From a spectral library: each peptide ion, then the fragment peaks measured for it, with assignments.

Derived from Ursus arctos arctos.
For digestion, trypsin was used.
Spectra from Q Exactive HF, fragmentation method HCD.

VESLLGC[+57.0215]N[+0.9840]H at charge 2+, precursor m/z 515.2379
{72.082, 100} = imm V
{75.056, 2}
{84.045, 5} = imm E-18
{84.081, 6}
{86.097, 38} = imm L/I
{101.072, 5}
{102.056, 16} = imm E
{110.072, 8} = imm H
{129.067, 3}
{129.103, 8}
{133.043, 3} = imm C(cam)
{136.076, 3}
{143.118, 6} = LG-28 internal
{147.113, 4}
{155.118, 3}
{156.077, 34} = y1
{169.098, 2}
{171.113, 6} = LG internal
{173.129, 14}
{175.120, 5}
{183.113, 7}
{199.072, 4} = ES-18 internal
{199.108, 2}
{199.180, 2}
{201.124, 76} = a2
{209.625, 2}
{217.083, 2} = ES internal
{225.099, 9}
{229.119, 49} = b2
{253.093, 12} = y2-18
{254.077, 10} = y2-17
{266.151, 2}
{271.104, 51} = y2
{288.203, 22}
{298.140, 19} = b3-18
{301.123, 2} = y5^2
{312.155, 6} = ESL-18 internal
{314.207, 4} = SLL internal
{316.151, 18} = b3
{330.166, 4} = ESL internal
{383.229, 5}
{401.242, 2}
{407.229, 2}
{409.244, 2}
{411.225, 4} = b4-18
{413.124, 6} = y3-18
{414.108, 5} = y3-17
{431.135, 19} = y3
{446.169, 3} = LGC[+57.0215]N[+0.9840] internal
{470.146, 12} = y4-18
{488.157, 56} = y4
{500.249, 2}
{545.306, 5}
{583.229, 10}
{599.316, 4}
{601.240, 34} = y5
{644.375, 2}
{645.363, 5}
{714.324, 5} = y6
{716.394, 4}
{783.348, 5} = y7-18
{801.357, 16} = y7
{813.443, 3}
{912.399, 2}
ID confidence: 0.99

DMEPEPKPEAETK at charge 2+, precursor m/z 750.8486
{125.059, 2}
{129.103, 28} = y1-18
{130.087, 9} = y1-17
{147.113, 15} = y1
{171.077, 22}
{199.072, 2}
{199.108, 23} = EP-28 internal
{209.093, 3} = EP-18 internal
{219.080, 80} = a2
{226.155, 36} = PK internal
{227.103, 40} = EP internal
{227.156, 2} = PK internal 13C
{230.150, 6} = y2-18
{247.075, 56} = b2
{248.161, 37} = y2
{261.091, 3} = ME internal
{298.140, 3} = PEA internal
{338.135, 3}
{359.193, 3} = y3-18
{376.118, 18} = b3
{377.202, 2} = y3
{427.184, 7} = PEAE internal
{448.241, 10} = y4
{450.246, 22} = y8^2
{452.251, 8} = PEPK internal
{473.168, 3} = b4
{505.762, 9} = y9-18^2
{523.289, 5} = PKPEA internal
{528.229, 3} = PEAET internal
{545.284, 7}
{554.290, 3} = y10-18^2
{563.294, 61} = y10^2
{583.271, 2}
{590.281, 5}
{602.212, 2} = b5
{609.804, 2}
{618.810, 22} = y11-18^2
{627.815, 4} = y11^2
{652.331, 18} = PKPEAE internal
{656.326, 6} = y6-18
{674.337, 69} = y6
{678.347, 4} = PEPKPE internal
{693.334, 5} = y12^2
{741.841, 5} = precursor-18^2
{753.380, 9}
{771.392, 4}
{802.434, 5} = y7
{860.427, 2}
{878.428, 13}
{881.477, 8} = y8-18
{899.485, 100} = y8
{961.463, 2}
{979.476, 7}
{989.457, 2}
{997.486, 2}
{1010.519, 4} = y9-18
{1028.531, 6} = y9
{1089.564, 2}
{1107.570, 6} = y10-18
{1125.581, 66} = y10
{1236.609, 4} = y11-18
{1253.538, 9} = b11
{1254.575, 6}
{1354.587, 2} = b12
ID confidence: 0.99